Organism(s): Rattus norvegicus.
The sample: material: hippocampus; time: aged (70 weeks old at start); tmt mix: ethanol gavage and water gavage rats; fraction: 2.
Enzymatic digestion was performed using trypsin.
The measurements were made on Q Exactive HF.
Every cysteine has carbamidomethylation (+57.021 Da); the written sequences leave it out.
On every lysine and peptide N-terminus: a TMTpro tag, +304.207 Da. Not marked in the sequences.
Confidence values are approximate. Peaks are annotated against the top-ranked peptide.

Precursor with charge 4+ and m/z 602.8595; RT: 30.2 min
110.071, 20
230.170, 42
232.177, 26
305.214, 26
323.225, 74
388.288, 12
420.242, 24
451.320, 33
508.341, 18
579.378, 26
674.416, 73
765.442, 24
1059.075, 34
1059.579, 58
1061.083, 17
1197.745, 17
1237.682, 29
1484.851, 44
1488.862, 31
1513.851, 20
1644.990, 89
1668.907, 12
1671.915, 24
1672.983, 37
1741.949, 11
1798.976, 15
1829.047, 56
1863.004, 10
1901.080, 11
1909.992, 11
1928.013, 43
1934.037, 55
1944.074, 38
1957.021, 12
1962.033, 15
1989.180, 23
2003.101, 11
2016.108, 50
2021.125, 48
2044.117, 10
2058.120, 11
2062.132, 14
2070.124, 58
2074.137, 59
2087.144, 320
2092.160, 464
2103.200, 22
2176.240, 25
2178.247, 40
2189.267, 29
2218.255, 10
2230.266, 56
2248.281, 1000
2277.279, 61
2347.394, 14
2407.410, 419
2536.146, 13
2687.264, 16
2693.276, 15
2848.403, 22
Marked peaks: 451.320 y1 +K, 508.341 y2 +G, 579.378 y3 +A, 765.442 y5 +GE, 1197.745 y6 +K, 1989.180 y10, 420.242 b1 +D, 1901.080 b9, 305.214 intact tag
Candidate peptides: {"DTEKEKGEAGK": "90%"}
Mods: only the fixed ones; Calculated monoisotopic mass: 2407.4065 Da; Mass error: +1.0 ppm; Matched intensity: 5%; Observed mass: 2407.409 Da; Order taken from the database: T2-E5, G7-E8